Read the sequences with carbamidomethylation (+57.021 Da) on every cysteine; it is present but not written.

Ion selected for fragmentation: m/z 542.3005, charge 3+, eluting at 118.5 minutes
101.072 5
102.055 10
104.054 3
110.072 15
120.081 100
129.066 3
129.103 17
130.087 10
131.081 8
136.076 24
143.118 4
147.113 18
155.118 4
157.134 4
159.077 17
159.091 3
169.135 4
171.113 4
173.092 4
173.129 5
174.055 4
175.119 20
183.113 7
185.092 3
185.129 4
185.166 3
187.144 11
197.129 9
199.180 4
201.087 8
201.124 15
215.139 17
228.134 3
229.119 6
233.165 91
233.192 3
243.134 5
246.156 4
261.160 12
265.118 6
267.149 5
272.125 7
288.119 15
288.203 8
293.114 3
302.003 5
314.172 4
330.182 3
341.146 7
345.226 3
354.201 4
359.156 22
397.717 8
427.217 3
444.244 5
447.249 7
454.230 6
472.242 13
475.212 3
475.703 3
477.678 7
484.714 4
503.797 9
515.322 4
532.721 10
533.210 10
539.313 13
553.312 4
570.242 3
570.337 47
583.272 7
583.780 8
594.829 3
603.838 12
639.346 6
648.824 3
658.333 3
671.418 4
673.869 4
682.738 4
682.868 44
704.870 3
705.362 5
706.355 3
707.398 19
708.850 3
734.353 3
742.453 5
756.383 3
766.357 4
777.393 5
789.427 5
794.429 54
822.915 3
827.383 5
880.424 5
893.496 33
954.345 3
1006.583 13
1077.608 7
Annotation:
- imm(F), 120.081
- a2, 233.165
- y7, 794.429
- y5, 570.337
- y13++, 682.868
- y8, 893.496
- internal SAEA, 359.156
- y1, 175.119
- y6, 707.398
- internal SA, 159.077
- internal SAE, 288.119
- imm(H), 110.072
- internal IS, 201.124
- y9, 1006.583
- y10++, 539.313
- b2, 261.160
- y11++, 603.838
- imm(E), 102.055
- y9++, 503.797
- internal SA-CO, 131.081
- y7++, 397.717
- internal AE, 201.087
- y10, 1077.608
- y8++, 447.249
- internal IS-H2O, 183.113
- internal AEA, 272.125
- y12++, 639.346
- y7-NH3, 777.393
- internal IS-CO, 173.129
- imm(Q), 101.072
- internal AL, 185.129
- y6++, 354.201
- internal AL-CO, 157.134
- internal EAL, 314.172
- y2, 246.156
- internal AE-CO, 173.092
- y13-H2O++, 673.869
- internal VA-CO, 143.118
- y5-NH3, 553.312
- internal VA, 171.113
- y3, 345.226
- b3-H2O, 330.182
- internal QV, 228.134
- y11-H2O++, 594.829
Top candidate: FISAEALVSHPQVAR
Confidence in the match: high
Alternative assignments: none in contention
PTMs: none | Formula: C73H117N21O21 | Error: +3.9 ppm | Matched intensity: 67% | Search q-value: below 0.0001 | Species: Homo sapiens | Measured neutral mass: 1623.880 Da

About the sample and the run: The sample originates from Homo sapiens. Proteolysis: trypsin. Peptide fragmentation: HCD.